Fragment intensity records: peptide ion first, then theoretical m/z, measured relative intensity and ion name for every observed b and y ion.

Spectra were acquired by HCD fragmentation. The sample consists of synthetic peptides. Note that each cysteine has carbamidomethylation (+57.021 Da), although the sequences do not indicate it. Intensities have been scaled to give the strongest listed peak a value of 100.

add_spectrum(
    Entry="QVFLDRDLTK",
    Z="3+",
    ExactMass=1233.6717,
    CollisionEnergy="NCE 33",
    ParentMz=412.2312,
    Mz=[1007.552, 860.484, 747.400, 632.373, 553.814, 544.790, 504.280, 476.271, 430.745, 380.211, 375.203, 374.203, 361.245, 316.690, 248.160, 228.134, 147.113],
    intensity=[3, 17, 28, 8, 6, 11, 86, 5, 100, 3, 3, 52, 20, 20, 35, 5, 74],
    label=["y8+", "y7+", "y6+", "y5+", "y9++", "b9++", "y8++", "y4+", "y7++", "b6++", "b3+", "y6++", "y3+", "y5++", "y2+", "b2+", "y1+"]
)

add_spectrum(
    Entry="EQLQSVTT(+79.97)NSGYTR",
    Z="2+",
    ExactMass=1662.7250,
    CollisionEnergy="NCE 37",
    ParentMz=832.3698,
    Mz=[1165.489, 1078.456, 979.388, 697.326, 583.283, 496.251, 439.230, 371.193, 276.167, 258.108, 175.119],
    intensity=[23, 11, 9, 45, 36, 21, 10, 20, 12, 100, 27],
    label=["y10+", "y9+", "y8+", "y6+", "y5+", "y4+", "y3+", "b3+", "y2+", "b2+", "y1+"]
)

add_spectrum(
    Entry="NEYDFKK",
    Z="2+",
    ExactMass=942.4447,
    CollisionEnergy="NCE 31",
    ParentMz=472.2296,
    Mz=[829.409, 700.366, 537.303, 422.276, 407.156, 350.687, 275.208, 244.093, 147.113],
    intensity=[26, 100, 39, 41, 5, 4, 26, 33, 21],
    label=["y6+", "y5+", "y4+", "y3+", "b3+", "y5++", "y2+", "b2+", "y1+"]
)

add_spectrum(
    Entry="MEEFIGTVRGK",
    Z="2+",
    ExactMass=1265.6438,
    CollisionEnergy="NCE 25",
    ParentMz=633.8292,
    Mz=[1135.611, 1063.524, 1006.568, 877.525, 730.457, 650.285, 617.373, 568.309, 560.352, 537.201, 503.788, 459.304, 439.266, 390.133, 360.235, 261.090, 204.134, 147.113],
    intensity=[4, 3, 25, 26, 41, 7, 100, 12, 8, 29, 22, 5, 3, 40, 5, 40, 4, 4],
    label=["y10+", "b9+", "y9+", "y8+", "y7+", "b5+", "y6+", "y10++", "y5+", "b4+", "y9++", "y4+", "y8++", "b3+", "y3+", "b2+", "y2+", "y1+"]
)

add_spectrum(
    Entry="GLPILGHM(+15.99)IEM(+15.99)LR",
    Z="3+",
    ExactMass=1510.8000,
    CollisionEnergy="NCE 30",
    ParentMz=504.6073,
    Mz=[1131.565, 1018.481, 961.459, 824.400, 677.365, 671.354, 622.828, 566.286, 564.281, 509.744, 481.233, 435.238, 412.704, 381.250, 288.203, 268.166, 175.119, 171.113],
    intensity=[3, 5, 2, 9, 17, 68, 48, 100, 15, 30, 23, 5, 6, 5, 6, 3, 11, 15],
    label=["y9+", "y8+", "y7+", "y6+", "y5+", "y11++", "y10++", "y9++", "y4+", "y8++", "y7++", "y3+", "y6++", "b4+", "y2+", "b3+", "y1+", "b2+"]
)

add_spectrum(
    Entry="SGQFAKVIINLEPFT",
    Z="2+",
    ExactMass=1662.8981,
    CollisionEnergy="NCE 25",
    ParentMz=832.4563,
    Mz=[1300.726, 1171.683, 1058.599, 944.556, 833.440, 831.472, 720.356, 718.388, 699.393, 650.867, 619.320, 586.345, 529.803, 493.229, 491.225, 420.188, 364.187, 273.119, 267.134],
    intensity=[41, 5, 4, 9, 2, 8, 2, 5, 1, 3, 2, 3, 5, 6, 2, 1, 100, 2, 7],
    label=["b12+", "b11+", "b10+", "b9+", "y7+", "b8+", "y6+", "b7+", "b13++", "b12++", "b6+", "b11++", "b10++", "y4+", "b5+", "b4+", "y3+", "b3+", "y2+"]
)

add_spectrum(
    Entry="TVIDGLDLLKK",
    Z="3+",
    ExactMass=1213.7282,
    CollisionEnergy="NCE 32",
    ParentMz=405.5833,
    Mz=[901.535, 786.508, 729.487, 616.403, 599.340, 507.813, 501.376, 486.256, 451.271, 393.758, 388.292, 365.247, 275.208, 201.123, 147.113],
    intensity=[67, 44, 4, 37, 7, 7, 26, 11, 22, 19, 30, 4, 48, 100, 19],
    label=["y8+", "y7+", "y6+", "y5+", "b6+", "y9++", "y4+", "b5+", "y8++", "y7++", "y3+", "y6++", "y2+", "b2+", "y1+"]
)

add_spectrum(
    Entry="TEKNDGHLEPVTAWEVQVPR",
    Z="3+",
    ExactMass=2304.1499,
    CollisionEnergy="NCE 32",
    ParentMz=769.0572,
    Mz=[1410.738, 1392.675, 1321.638, 1281.695, 1220.591, 1184.642, 1085.574, 1038.037, 1024.469, 984.526, 913.489, 903.936, 895.427, 854.402, 789.881, 782.343, 727.410, 696.841, 661.323, 645.284, 641.351, 610.799, 598.367, 588.262, 561.265, 543.291, 512.738, 499.299, 473.235, 448.217, 391.675, 371.240, 272.172, 231.098, 175.119],
    intensity=[9, 5, 7, 69, 14, 10, 84, 11, 65, 54, 100, 7, 15, 9, 10, 20, 93, 16, 11, 8, 16, 13, 70, 7, 35, 8, 46, 44, 6, 13, 27, 18, 38, 23, 10],
    label=["y12+", "b13+", "b12+", "y11+", "b11+", "y10+", "y9+", "y18++", "b9+", "y8+", "y7+", "b16++", "b8+", "b15++", "b14++", "b7+", "y6+", "b13++", "b12++", "b6+", "y11++", "b11++", "y5+", "b5+", "b10++", "y9++", "b9++", "y4+", "b4+", "b8++", "b7++", "y3+", "y2+", "b2+", "y1+"]
)

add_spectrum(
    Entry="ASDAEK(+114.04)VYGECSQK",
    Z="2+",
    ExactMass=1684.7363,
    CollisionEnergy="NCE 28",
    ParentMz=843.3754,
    Mz=[1539.638, 1412.647, 1411.579, 1341.610, 1324.547, 1212.568, 1164.517, 1035.474, 978.453, 970.430, 871.361, 815.389, 807.857, 764.341, 716.321, 708.298, 706.827, 671.309, 651.277, 606.788, 522.234, 474.183, 362.203, 345.140, 275.171, 274.103, 159.076, 147.113],
    intensity=[2, 2, 1, 9, 3, 29, 5, 2, 16, 59, 100, 33, 6, 8, 24, 58, 12, 7, 7, 9, 16, 11, 8, 8, 4, 12, 2, 5],
    label=["b13+", "y11+", "b12+", "y10+", "b11+", "y9+", "b10+", "b9+", "b8+", "y8+", "y7+", "b7+", "y13++", "y12++", "b6+", "y6+", "y11++", "y10++", "y5+", "y9++", "y4+", "b5+", "y3+", "b4+", "y2+", "b3+", "b2+", "y1+"]
)

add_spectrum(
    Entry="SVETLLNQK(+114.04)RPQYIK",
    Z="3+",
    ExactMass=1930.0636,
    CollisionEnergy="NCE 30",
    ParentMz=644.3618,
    Mz=[1288.712, 1046.611, 922.523, 872.989, 808.468, 804.473, 757.944, 701.402, 648.372, 644.860, 587.838, 423.260, 417.198, 316.150, 260.197, 187.108, 147.113],
    intensity=[2, 1, 2, 100, 45, 2, 19, 30, 4, 23, 4, 1, 3, 5, 5, 23, 8],
    label=["y9+", "y7+", "y14++", "y13++", "y12++", "y6+", "y11++", "y10++", "y5+", "y9++", "y8++", "y3+", "b4+", "b3+", "y2+", "b2+", "y1+"]
)

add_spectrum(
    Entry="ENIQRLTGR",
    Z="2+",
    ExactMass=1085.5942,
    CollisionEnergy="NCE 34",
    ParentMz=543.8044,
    Mz=[912.490, 855.468, 754.421, 641.337, 602.373, 479.283, 446.272, 422.262, 365.720, 333.188, 301.690, 244.093, 232.140, 175.119],
    intensity=[13, 6, 4, 12, 2, 100, 38, 14, 7, 29, 3, 56, 21, 44],
    label=["b8+", "b7+", "b6+", "b5+", "y5+", "y8++", "y4+", "y7++", "y6++", "y3+", "y5++", "b2+", "y2+", "y1+"]
)

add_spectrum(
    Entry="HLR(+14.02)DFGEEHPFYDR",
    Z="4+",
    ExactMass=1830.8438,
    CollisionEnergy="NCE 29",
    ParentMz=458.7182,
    Mz=[998.469, 869.426, 740.384, 697.330, 690.328, 648.786, 600.278, 575.252, 568.268, 565.602, 553.251, 536.294, 527.908, 499.738, 482.220, 453.209, 435.217, 417.698, 379.181, 370.696, 349.169, 342.185, 290.146, 268.651, 251.150, 175.119],
    intensity=[47, 15, 2, 51, 1, 1, 67, 2, 33, 18, 3, 4, 3, 51, 3, 48, 23, 3, 9, 4, 100, 2, 4, 11, 4, 17],
    label=["b8+", "b7+", "b6+", "y5+", "b11++", "y10++", "y4+", "y9++", "b9++", "y13+++", "b13+++", "b4+", "y12+++", "b8++", "y7++", "y3+", "b7++", "y6++", "b9+++", "b6++", "y5++", "b5++", "y2+", "b4++", "b2+", "y1+"]
)